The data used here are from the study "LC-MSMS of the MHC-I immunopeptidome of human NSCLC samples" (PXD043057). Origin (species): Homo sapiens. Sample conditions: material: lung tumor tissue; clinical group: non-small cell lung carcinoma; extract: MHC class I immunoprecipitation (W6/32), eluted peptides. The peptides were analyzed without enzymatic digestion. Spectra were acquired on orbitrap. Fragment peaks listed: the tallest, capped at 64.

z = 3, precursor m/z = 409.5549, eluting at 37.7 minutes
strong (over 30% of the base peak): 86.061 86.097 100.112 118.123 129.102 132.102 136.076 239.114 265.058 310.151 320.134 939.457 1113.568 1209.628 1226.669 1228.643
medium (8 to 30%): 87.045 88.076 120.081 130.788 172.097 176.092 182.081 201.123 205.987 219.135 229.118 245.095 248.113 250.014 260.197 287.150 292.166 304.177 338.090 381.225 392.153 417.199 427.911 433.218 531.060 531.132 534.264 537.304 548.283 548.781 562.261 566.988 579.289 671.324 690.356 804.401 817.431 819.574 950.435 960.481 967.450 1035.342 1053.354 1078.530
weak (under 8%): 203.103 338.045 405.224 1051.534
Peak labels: 86.097: imm L/I, 132.102: y(1), 136.076: imm Y, 120.081: imm F, 548.781: b(8)(2+) iso1, 548.283: b(8)(2+), 562.261: b(4), 804.401: b(6), 690.356: b(5), 433.218: b(3), 1078.530: b(8)-NH3, 537.304: y(4), 950.435: b(7)-NH3, 260.197: y(2), 534.264: a(4), 304.177: b(2), 287.150: b(2)-NH3, 405.224: a(3)
Best candidate: FREEKNYKL
Est. probability: 99%
Modifications: none; Chemical formula: C56H87N15O16; Intensity explained: 23%; Bonds covered: 7 of 8; Source protein: Bcl-2-associated transcription factor 1 (BCLAF1, Q9NYF8); Location: 453-461; Organism: Homo sapiens; Precursor neutral mass: 1225.643 Da; Order not fixed by the main ion series: F1-R2